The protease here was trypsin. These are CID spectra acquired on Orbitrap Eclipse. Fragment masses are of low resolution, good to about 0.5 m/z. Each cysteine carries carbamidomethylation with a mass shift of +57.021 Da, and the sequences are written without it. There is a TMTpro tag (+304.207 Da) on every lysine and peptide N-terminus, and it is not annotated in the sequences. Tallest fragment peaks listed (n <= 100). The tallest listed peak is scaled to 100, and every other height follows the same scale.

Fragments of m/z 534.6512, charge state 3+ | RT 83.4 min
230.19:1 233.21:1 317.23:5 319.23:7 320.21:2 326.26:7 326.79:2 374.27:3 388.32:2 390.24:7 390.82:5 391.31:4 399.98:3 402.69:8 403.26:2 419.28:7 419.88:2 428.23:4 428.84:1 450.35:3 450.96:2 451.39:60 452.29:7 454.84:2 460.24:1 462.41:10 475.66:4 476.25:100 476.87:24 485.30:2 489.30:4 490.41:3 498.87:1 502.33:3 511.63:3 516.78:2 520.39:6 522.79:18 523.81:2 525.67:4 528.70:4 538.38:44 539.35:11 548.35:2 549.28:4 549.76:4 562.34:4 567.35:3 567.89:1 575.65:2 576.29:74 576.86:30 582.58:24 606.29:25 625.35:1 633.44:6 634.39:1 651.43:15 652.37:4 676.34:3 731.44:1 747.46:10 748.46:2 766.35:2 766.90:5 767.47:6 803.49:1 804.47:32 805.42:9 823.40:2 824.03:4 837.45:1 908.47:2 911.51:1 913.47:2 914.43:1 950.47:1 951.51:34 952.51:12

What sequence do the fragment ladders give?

The neutral mass calculated from the precursor m/z 534.6512 and charge 3+ is 1600.932 Da.

We read the y series from the C-terminus, starting from water plus a proton (19.018):
y1 451.39: +432.37 = K(+304.21)
y2 538.38: +86.99 = S
y3 651.43: +113.05 = L/I
Gap between the last y ion and the whole peptide (MH+): 950.51 = a gap (residues unknown)

b-ion series, N-terminus onward, starting at 1.007 (a proton):
b? 676.34: +675.33 = a gap (residues unknown)
b? 747.46: +71.12 = A
b? 804.47: +57.01 = G
b? 951.51: +147.04 = F
Delta mass, final b ion to full peptide (MH+ minus water): 632.42 = a gap (residues unknown)

What the steps support is <675.33>AGFLSK; they leave the rest open. Leu and Ile weigh the same, so both are written L.

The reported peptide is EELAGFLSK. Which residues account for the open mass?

The gap of 675.33 is [+304.2071]-EEL, calculated 675.376.
Calculated mass 1600.932 Da; observed 1600.932 Da.

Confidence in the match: firm, 99%
Fragment ions: 451.39 [y1+] | 538.38 [y2+] | 651.43 [y3+] | 326.26 [y3++] | 676.34 [b3+] | 747.46 [b4+] | 374.27 [b4++] | 804.47 [b5+] | 402.69 [b5++] | 951.51 [b6+] | 476.25 [b6++] | 576.29 [b8++] | 633.44 [y3-H2O+] | 452.29 [y1+ isotope] | 539.35 [y2+ isotope] | 634.39 [y3-H2O+ isotope] | 652.37 [y3+ isotope] | 748.46 [b4+ isotope] | 805.42 [b5+ isotope] | 952.51 [b6+ isotope]